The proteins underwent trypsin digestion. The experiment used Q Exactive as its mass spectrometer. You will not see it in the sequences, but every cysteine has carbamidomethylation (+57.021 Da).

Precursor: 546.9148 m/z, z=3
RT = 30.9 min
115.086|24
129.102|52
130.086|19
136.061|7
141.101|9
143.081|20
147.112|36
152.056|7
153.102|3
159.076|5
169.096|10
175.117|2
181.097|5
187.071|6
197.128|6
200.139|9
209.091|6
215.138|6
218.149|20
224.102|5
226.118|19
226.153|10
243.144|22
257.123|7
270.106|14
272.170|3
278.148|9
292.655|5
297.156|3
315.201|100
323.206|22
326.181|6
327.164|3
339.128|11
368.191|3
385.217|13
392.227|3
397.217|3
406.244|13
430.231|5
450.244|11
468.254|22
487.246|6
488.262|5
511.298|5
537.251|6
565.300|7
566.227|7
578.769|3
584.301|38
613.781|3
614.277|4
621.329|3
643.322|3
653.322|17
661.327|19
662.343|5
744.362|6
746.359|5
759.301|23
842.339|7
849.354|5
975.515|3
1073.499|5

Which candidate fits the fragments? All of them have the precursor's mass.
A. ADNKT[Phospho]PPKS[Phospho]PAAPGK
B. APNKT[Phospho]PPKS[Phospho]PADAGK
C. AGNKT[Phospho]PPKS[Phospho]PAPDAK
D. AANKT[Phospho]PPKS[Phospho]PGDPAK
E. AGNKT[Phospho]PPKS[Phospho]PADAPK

D, AANKT[Phospho]PPKS[Phospho]PGDPAK. b and y ions that find a matching peak: 2 for A, 2 for B, 3 for C, 13 for D and 3 for E.

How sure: 99%
Annotation: 115.086 a(2)+ | 129.102 y(1)-H2O+ | 130.086 y(1)-NH3+ | 141.101 int. PA-CO | 143.081 b(2)+ | 147.112 y(1)+ | 169.096 int. PA | 200.139 y(2)-H2O+ | 218.149 y(2)+ | 226.153 int. PK | 243.144 int. NK | 257.123 b(3)+ | 270.106 int. PGD | 292.655 y(6)++ | 315.201 y(3)+ | 323.206 int. PPK | 327.164 y(7)-H3PO4++ | 368.191 b(4)-NH3+ | 385.217 b(4)+ | 430.231 y(4)+ | 468.254 b(5)-H3PO4+ | 487.246 y(5)+ | 488.262 y(10)-H3PO4++ | 537.251 y(10)++ | 566.227 b(5)+ | 578.769 y(11)-H3PO4++ | 584.301 y(6)+ | 613.781 b(12)-H3PO4++ | 614.277 b(12)-H3PO4++ 13C | 653.322 y(7)-H3PO4+ | 975.515 y(10)-H3PO4+ | 1073.499 y(10)+